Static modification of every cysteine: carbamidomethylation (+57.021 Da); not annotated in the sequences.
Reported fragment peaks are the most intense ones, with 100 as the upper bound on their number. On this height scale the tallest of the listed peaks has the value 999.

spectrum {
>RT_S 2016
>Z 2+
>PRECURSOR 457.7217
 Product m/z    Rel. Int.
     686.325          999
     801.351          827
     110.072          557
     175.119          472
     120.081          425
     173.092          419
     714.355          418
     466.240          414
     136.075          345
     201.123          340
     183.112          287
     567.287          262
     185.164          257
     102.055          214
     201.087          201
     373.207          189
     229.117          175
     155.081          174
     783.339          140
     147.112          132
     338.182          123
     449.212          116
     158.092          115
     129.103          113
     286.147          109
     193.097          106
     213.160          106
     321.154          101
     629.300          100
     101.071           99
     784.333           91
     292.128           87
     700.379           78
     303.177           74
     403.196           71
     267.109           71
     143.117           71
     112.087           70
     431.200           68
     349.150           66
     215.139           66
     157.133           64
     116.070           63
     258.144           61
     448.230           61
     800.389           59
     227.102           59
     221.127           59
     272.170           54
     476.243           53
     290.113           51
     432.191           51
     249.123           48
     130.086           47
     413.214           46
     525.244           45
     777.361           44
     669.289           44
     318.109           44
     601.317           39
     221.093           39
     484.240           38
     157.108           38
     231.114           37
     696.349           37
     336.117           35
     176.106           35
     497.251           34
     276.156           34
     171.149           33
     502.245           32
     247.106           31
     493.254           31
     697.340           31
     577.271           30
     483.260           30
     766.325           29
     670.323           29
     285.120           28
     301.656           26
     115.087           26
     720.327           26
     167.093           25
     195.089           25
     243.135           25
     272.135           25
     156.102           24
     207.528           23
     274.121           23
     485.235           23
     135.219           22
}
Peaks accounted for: 175.119 y1; 338.182 y2; 466.240 y3; 629.300 y4; 686.325 y5; 801.351 y6; 229.117 b2; 157.108 y1-H2O; 158.092 y1-NH3; 321.154 y2-NH3; 448.230 y3-H2O; 783.339 y6-H2O; 201.123 a2; 258.144 a3; 193.097 int. GY-CO; 221.093 int. GY; 292.128 int. YQ; 336.117 int. DGY; 349.150 int. GYQ; 101.071 immonium Q; 112.087 immonium R-NH3; 136.075 immonium Y
Ranked matches:
- LDGYQYR: secure, 99%
Calculated mass: 913.4294 Da | Precursor error: -0.6 ppm | Intensity explained: 44% | Bond coverage: 6 of 6 | Measured neutral mass: 913.429 Da | Residues the ladder does not order: none

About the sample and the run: Digestion enzyme: trypsin. These are HCD spectra acquired on Q Exactive HF.